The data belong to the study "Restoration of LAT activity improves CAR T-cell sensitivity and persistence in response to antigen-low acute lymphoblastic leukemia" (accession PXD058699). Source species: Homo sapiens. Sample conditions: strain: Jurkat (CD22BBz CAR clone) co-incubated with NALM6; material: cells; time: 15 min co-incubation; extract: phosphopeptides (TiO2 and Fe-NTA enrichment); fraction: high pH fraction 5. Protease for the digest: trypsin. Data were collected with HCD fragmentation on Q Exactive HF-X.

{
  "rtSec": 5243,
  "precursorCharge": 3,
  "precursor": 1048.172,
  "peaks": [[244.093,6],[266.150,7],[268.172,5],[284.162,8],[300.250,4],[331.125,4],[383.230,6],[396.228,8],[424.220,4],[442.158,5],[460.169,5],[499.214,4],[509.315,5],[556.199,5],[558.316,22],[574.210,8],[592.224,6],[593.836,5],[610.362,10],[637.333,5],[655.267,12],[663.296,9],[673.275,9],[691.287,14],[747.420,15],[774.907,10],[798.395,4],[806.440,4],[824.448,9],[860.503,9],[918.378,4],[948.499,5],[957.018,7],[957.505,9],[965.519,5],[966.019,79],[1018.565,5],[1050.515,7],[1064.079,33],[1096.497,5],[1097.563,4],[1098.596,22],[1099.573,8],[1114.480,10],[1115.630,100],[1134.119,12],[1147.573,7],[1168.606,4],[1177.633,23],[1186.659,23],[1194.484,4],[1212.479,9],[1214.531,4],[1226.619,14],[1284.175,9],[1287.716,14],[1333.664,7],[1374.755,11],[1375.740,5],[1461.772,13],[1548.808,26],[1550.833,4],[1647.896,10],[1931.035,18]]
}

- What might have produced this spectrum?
  SSSSEGGVSAS(ph)PVPSVVSSSTAPSALHTLQSR(+6) [99%]

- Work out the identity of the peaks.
  268.172 = y2, 396.228 = y3, 509.315 = y4, 610.362 = y5, 747.420 = y6, 860.503 = y7, 1018.565 = y9, 1115.630 = y10, 558.316 = y10++, 1186.659 = y11, 593.836 = y11++, 1287.716 = y12, 1374.755 = y13, 1461.772 = y14, 1548.808 = y15, 774.907 = y15++, 1647.896 = y16, 824.448 = y16++, 1931.035 = y19, 966.019 = y19++, 1064.079 = y21++, 1147.573 = y22++, 1226.619 = y24++, 592.224 = b7, 691.287 = b8, 1212.479 = b13, 1098.596 = y10-NH3, 957.018 = y19-H2O++, 957.505 = y19-NH3++, 1134.119 = y23-H3PO4++, 1177.633 = y24-H3PO4++, 1284.175 = y27-H3PO4++, 244.093 = b3-H2O, 331.125 = b4-H2O, 460.169 = b5-H2O, 574.210 = b7-H2O, 673.275 = b8-H2O, 918.378 = b11-H3PO4, 1194.484 = b13-H2O, 663.296 = a8, 266.150 = int(VPS-H2O), 284.162 = int(VPS), 383.230 = int(VPSV)

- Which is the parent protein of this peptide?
  KAT8 regulatory NSL complex subunit 3 (KANSL3, Q9P2N6), residues 700 to 731.

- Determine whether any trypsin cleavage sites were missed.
  Zero missed sites.

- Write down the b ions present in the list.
  b7, b8 and b13.